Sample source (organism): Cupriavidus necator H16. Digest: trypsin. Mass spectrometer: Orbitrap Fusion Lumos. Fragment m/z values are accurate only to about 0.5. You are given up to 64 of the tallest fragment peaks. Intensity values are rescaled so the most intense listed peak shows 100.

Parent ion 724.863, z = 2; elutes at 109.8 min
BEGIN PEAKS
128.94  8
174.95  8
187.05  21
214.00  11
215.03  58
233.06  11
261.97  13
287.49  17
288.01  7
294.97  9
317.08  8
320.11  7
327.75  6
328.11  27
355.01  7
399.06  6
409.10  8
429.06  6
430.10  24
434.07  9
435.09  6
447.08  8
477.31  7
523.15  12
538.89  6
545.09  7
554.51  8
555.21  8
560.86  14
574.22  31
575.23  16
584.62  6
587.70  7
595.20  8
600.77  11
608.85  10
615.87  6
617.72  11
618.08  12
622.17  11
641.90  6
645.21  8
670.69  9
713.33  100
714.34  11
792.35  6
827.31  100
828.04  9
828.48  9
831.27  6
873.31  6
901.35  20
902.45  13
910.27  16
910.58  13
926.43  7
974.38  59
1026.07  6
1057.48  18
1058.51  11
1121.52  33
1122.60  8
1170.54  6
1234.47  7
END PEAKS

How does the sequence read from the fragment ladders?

The precursor ion at m/z 724.863 carries charge 2+, so its neutral mass is 1447.711 Da.

y series | from C-terminus | start H2O + H+ (19.018):
y1 174.95: +155.93 = R
y3 317.08: +142.13 = a mass that would fit A + A
y4 430.10: +113.02 = L/I
y5 545.09: +114.99 = D
y7 713.33: +168.24 = a gap, perhaps A + P
y8 827.31: +113.98 = N
y9 974.38: +147.07 = a mass that would fit F, or M(+15.99)
y10 1121.52: +147.14 = F
y11 1234.47: +112.95 = L/I
From: last y ion; to: whole peptide (MH+); difference: 214.25 = a gap, perhaps D + V, or L/I + T

Series: b; read from: N-terminus; start: a proton (1.007):
b2 215.03: +214.02 = a gap, perhaps D + V, or L/I + T
b3 328.11: +113.08 = L/I
b5 622.17: +294.06 = a gap, perhaps F + F, or F + M(+15.99), or M + Y, or M(+15.99) + M(+15.99)

Reading, N- to C-terminus: <214.02>LF<147.07>N<168.24>DL<142.13>R (unresolved stretches are given as masses). Mass does not tell L from I, so L stands for either.

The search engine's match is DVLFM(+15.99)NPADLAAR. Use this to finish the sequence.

214.02: DV, 214.095 by calculation
147.07: M(+15.99), 147.035 by calculation
168.24: PA, 168.090 by calculation
142.13: AA, 142.074 by calculation
The whole peptide comes to 1447.713 Da, against 1447.711 measured.

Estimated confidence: very high, 99%
Identified fragments: 174.95: y1, 187.05: a2, 215.03: b2, 317.08: y3, 328.11: b3, 430.10: y4, 545.09: y5, 608.85: y11-H2O(2+), 618.08: y11(2+), 622.17: b5, 713.33: y7, 714.34: y7 iso1, 827.31: y8, 974.38: y9, 1121.52: y10, 1122.60: y10 iso1, 1234.47: y11